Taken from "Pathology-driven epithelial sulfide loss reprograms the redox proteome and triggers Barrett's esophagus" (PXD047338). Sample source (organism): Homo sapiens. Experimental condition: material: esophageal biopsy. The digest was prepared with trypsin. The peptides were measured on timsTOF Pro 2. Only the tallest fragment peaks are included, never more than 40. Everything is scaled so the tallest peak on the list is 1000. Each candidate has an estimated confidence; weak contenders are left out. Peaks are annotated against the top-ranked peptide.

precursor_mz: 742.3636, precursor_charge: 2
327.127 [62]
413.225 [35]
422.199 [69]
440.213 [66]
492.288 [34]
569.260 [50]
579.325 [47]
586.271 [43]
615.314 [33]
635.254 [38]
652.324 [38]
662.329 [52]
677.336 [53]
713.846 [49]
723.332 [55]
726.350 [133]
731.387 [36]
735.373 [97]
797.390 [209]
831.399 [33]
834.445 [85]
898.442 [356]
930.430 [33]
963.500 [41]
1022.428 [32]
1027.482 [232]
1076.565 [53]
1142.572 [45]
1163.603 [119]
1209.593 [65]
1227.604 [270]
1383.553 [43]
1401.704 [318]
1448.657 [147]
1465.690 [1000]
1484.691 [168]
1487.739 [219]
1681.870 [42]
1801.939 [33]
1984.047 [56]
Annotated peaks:
| m/z | ion |
|---|---|
| 327.127 | b3-NH3 |
| 440.213 | b4-NH3 |
| 492.288 | y4 |
| 569.260 | b5-NH3 |
| 579.325 | y5 |
| 586.271 | b5 |
| 726.350 | y6 |
| 797.390 | y7 |
| 834.445 | y8-CH4SO |
| 898.442 | y8 |
| 1027.482 | y9 |
| 1076.565 | y10-CH4SO |
| 1163.603 | y11-CH4SO |
| 1209.593 | y11-H2O |
| 1227.604 | y11 |
Top hit: QQSLETAM[Oxidation]SFVAR, confident, 99%
Elemental formula: C62H102N18O22S
Backbone bonds with an ion: 7 of 12
Source protein: Collagen alpha-3(VI) chain (COL6A3, P12111)
Position in protein: 2484-2496
Observed mass: 1482.713 Da
Stretches of unproven order: S3-L4, F10-R13